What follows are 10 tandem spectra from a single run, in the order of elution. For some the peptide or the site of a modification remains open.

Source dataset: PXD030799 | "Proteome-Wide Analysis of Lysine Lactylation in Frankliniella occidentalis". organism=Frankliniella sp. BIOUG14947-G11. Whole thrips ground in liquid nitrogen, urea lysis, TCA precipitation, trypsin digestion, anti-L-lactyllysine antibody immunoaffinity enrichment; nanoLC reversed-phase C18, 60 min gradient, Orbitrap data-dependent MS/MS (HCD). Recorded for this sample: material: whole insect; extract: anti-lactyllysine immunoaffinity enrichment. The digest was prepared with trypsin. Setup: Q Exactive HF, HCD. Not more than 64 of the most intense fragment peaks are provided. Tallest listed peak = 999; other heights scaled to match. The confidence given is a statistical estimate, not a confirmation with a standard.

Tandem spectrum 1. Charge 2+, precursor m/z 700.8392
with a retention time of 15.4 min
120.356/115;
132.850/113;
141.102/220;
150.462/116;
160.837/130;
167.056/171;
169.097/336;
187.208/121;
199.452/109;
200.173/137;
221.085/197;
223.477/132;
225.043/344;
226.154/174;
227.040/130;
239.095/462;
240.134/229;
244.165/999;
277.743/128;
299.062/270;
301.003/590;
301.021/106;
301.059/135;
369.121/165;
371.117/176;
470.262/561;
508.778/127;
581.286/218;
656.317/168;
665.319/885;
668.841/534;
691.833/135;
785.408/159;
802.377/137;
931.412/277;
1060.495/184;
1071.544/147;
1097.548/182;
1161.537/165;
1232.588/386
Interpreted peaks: none
Proposed sequence: no reliable match

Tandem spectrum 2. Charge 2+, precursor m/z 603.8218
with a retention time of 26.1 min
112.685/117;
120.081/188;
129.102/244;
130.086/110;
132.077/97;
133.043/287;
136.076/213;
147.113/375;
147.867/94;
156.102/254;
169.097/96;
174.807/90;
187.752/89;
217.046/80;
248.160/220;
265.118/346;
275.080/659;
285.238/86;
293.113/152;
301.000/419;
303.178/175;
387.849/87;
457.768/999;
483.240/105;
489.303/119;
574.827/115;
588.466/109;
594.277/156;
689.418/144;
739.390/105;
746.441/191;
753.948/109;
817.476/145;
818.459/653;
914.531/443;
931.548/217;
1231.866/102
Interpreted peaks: 147.113: y1 +K, 746.441: y6, 817.476: y7 +A, 914.531: y8 +P, 457.768: y8++, 293.113: b2 +YE, 129.102: y1-H2O, 130.086: y1-NH3, 265.118: a2, 136.076: Imm-Y
Proposed sequence: YEPAAK[Lactyl]SQLK [very weak]

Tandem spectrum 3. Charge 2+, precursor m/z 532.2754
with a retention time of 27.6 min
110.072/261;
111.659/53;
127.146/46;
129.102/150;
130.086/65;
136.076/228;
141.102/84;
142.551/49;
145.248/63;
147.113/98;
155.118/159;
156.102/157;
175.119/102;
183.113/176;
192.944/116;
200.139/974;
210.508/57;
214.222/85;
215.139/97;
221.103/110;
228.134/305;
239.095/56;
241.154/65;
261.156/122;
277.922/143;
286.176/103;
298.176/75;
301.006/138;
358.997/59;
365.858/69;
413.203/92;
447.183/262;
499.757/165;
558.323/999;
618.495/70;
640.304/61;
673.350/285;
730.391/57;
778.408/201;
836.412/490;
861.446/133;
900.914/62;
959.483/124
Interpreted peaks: 147.113: y1 +K, 261.156: y2 +N, 558.323: y4 +PK[Lactyl], 673.350: y5 +D, 836.412: y6 +Y, 228.134: b2 +NL, 129.102: y1-H2O, 130.086: y1-NH3, 200.139: a2, 298.176: int PK[Lactyl], 413.203: int DPK[Lactyl], 136.076: Imm-Y
Proposed sequence: NLYDPK[Lactyl]NK [strong]
Backbone bonds with an ion: 5 of 7

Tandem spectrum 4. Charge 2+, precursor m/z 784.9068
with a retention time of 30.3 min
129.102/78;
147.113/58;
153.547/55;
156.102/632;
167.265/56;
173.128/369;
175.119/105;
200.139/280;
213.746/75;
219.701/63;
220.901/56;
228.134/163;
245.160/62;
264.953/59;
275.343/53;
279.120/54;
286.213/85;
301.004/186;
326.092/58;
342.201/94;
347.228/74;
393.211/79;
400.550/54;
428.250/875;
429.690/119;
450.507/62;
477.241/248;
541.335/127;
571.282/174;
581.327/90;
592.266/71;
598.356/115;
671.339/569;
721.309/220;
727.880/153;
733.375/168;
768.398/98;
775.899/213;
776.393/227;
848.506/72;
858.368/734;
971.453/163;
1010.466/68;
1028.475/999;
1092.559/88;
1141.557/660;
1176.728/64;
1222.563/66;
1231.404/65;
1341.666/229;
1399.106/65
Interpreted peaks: 175.119: y1 +R, 477.241: y4 +STN, 592.266: y5 +D, 721.309: y6 +E, 858.368: y7 +H, 429.690: y7++, 971.453: y8 +I, 1028.475: y9 +G, 1141.557: y10 +L, 571.282: y10++, 1341.666: y11 +K[Lactyl], 671.339: y11++, 727.880: y12++ +L, 228.134: b2 +NL, 428.250: b3 +K[Lactyl], 541.335: b4 +L, 598.356: b5 +G, 848.506: b7 +IH, 1092.559: b9 +ED, 1010.466: y9-H2O, 581.327: b5-NH3, 200.139: a2, 775.899: parent-H2O++, 776.393: parent-NH3++
Proposed sequence: NLK[Lactyl]LGIHEDSTNR [strong]
Backbone bonds with an ion: 10 of 12

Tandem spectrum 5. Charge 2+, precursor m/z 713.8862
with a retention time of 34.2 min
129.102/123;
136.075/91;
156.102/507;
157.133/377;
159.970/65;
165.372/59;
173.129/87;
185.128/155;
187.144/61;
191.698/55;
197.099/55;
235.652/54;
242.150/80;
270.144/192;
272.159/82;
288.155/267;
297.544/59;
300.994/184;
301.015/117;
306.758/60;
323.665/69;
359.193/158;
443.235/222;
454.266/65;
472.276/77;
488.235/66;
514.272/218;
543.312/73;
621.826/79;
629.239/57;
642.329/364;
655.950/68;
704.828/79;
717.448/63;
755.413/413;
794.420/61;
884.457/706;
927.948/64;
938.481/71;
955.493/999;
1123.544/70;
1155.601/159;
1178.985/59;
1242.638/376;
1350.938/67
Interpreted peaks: 443.235: y5, 514.272: y6 +A, 642.329: y7 +Q, 755.413: y8 +L, 884.457: y9 +E, 955.493: y10 +A, 1242.638: y12 +SK[Lactyl], 621.826: y12++, 185.128: b2 +AI, 272.159: b3 +S, 472.276: b4 +K[Lactyl], 543.312: b5 +A, 1155.601: b12, 454.266: b4-H2O, 157.133: a2, 242.150: int LQ, 270.144: int SK[Lactyl]-H2O, 288.155: int SK[Lactyl], 359.193: int SK[Lactyl]A, 488.235: int SK[Lactyl]AE
Proposed sequence: AISK[Lactyl]AELQAGGGPR [strong]
Backbone bonds with an ion: 9 of 13

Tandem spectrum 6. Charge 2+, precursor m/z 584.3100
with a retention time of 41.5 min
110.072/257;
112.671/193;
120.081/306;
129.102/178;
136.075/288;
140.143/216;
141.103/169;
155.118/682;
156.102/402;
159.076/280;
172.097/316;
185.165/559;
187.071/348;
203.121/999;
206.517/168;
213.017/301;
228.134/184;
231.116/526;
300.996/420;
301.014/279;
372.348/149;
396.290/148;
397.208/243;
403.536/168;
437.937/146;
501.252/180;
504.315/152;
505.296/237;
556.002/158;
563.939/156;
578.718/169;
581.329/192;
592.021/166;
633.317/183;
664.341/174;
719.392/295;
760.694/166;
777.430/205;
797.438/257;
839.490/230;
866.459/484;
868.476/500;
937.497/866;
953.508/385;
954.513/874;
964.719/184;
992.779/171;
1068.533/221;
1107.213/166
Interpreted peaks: 505.296: y4, 719.392: y6 +DV, 866.459: y7 +F, 937.497: y8 +A, 1068.533: y9 +M, 231.116: b2 +VM, 129.102: y1-H2O, 203.121: a2, 120.081: Imm-F
Proposed sequence: VMAFDVK[Lactyl]TGK [moderate]; VMAFDVKTGK[Lactyl] [very weak]
The fragments leave the site open.

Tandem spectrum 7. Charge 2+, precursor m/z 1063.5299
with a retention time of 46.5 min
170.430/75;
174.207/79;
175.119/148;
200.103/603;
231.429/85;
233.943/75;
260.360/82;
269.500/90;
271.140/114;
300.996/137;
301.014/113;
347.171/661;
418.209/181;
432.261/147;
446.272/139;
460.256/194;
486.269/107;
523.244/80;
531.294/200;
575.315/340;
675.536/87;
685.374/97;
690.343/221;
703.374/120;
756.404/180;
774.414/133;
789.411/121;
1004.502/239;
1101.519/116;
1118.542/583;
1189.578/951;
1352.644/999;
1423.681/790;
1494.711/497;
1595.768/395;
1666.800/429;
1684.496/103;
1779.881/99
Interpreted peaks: 175.119: y1 +R, 446.272: y3 +K[Lactyl]A, 575.315: y4 +E, 690.343: y5 +D, 789.411: y6 +V, 1004.502: y8 +SQ, 1118.542: y9 +N, 1189.578: y10 +A, 1352.644: y11 +Y, 1423.681: y12 +A, 1494.711: y13 +A, 1595.768: y14 +T, 1666.800: y15 +A, 1779.881: y16 +I, 200.103: b2 +AQ, 347.171: b3 +F, 460.256: b4 +I, 531.294: b5 +A, 703.374: b7 +TA, 774.414: b8 +A, 1101.519: y9-NH3, 756.404: b8-H2O, 432.261: a4
Proposed sequence: AQFIATAAYANSQVDEK[Lactyl]AR [strong]
Backbone bonds with an ion: 15 of 18

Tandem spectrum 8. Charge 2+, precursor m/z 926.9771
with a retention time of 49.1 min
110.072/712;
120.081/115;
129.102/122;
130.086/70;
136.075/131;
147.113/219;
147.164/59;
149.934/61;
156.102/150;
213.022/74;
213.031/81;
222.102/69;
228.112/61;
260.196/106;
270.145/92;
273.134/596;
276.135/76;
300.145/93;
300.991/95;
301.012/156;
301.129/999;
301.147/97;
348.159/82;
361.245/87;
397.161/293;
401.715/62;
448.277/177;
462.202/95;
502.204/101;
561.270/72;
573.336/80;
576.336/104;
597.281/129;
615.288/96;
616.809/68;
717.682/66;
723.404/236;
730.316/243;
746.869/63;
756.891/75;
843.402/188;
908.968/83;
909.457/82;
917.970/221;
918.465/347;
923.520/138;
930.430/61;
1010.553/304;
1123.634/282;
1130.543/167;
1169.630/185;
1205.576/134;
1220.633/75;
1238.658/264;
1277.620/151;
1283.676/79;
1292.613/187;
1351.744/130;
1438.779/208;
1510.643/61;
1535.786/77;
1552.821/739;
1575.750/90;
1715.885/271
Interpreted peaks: 147.113: y1 +K, 260.196: y2 +I, 361.245: y3 +T, 448.277: y4 +S, 576.336: y5 +Q, 723.404: y6 +F, 923.520: y7 +K[Lactyl], 1010.553: y8 +S, 1123.634: y9 +L, 1238.658: y10 +D, 1351.744: y11 +L, 1438.779: y12 +S, 1552.821: y13 +N, 1715.885: y14 +Y, 301.129: b2 +HY, 502.204: b4 +NS, 615.288: b5 +L, 730.316: b6 +D, 843.402: b7 +L, 930.430: b8 +S, 1130.543: b9 +K[Lactyl], 1277.620: b10 +F, 129.102: y1-H2O, 130.086: y1-NH3, 1535.786: y13-NH3, 397.161: b3-H2O, 597.281: b5-H2O, 1575.750: b13-H2O, 273.134: a2, 917.970: parent-H2O++, 918.465: parent-NH3++, 276.135: int FQ, 110.072: Imm-H, 120.081: Imm-F, 136.075: Imm-Y
Proposed sequence: HYNSLDLSK[Lactyl]FQSTIK [strong]
Backbone bonds with an ion: 14 of 14

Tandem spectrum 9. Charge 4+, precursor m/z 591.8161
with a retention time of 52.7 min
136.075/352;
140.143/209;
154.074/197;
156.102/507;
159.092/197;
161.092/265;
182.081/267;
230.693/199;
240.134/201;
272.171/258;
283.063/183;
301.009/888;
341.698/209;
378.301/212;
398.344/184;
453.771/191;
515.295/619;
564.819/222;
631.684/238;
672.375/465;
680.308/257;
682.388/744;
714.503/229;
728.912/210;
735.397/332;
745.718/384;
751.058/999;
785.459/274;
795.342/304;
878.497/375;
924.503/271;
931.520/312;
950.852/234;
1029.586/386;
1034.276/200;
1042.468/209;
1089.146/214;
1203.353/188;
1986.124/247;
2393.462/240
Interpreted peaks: 272.171: y2 +PR, 682.388: y6, 341.698: y6++, 1029.586: y9 +PLH, 515.295: y9++, 672.375: y11++ +NK[Lactyl], 728.912: y12++ +L, 785.459: y13++ +L, 878.497: y14++ +W, 631.684: y15+++ +H, 751.058: y18+++ +DDQ, 795.342: b6, 159.092: Imm-W
Proposed sequence: IDDQHWLLNK[Lactyl]PLHPEAIPR [strong]
Backbone bonds with an ion: 9 of 18

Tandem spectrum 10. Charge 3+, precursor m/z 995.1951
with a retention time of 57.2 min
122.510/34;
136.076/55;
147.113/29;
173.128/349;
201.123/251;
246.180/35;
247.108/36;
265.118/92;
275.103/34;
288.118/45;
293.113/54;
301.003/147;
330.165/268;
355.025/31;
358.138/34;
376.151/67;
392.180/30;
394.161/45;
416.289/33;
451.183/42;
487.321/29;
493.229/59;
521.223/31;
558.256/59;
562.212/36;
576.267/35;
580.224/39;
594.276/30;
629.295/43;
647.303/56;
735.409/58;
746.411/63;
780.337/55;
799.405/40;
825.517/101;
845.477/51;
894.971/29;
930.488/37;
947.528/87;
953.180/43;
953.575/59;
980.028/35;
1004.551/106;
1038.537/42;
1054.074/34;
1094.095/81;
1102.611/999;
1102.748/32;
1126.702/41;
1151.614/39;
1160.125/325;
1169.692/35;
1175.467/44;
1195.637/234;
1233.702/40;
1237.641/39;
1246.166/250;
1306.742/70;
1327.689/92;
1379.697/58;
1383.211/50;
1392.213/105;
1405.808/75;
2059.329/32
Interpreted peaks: 147.113: y1 +K, 246.180: y2 +V, 173.128: y3++ +V, 416.289: y4 +A, 487.321: y5 +A, 825.517: y8 +PLQ, 953.575: y9 +Q, 201.123: b2 +TV, 330.165: b3 +E, 493.229: b4 +Y, 594.276: b5 +T, 780.337: b7 +AD, 1383.211: y25-NH3++, 576.267: b5-H2O, 647.303: b6-H2O, 288.118: int TAD, 376.151: int EYT-H2O, 392.180: int VEY, 394.161: int EYT, 451.183: int YTAD, 136.076: Imm-Y
Proposed sequence: TVEYTADPVN[Deamidated]GFNAVVHK[hydroxyisobutyryl]QPLQAAVVK isolated at M+1 [very weak]; TVEYTADPVNGFNAVVHK[hydroxyisobutyryl]QPLQAAVVK isolated at M+2 [very weak]; TVEYTADPVNGFN[Deamidated]AVVHK[hydroxyisobutyryl]QPLQAAVVK isolated at M+1 [very weak]
The 1 Da shift has two readings: isotope or deamidation.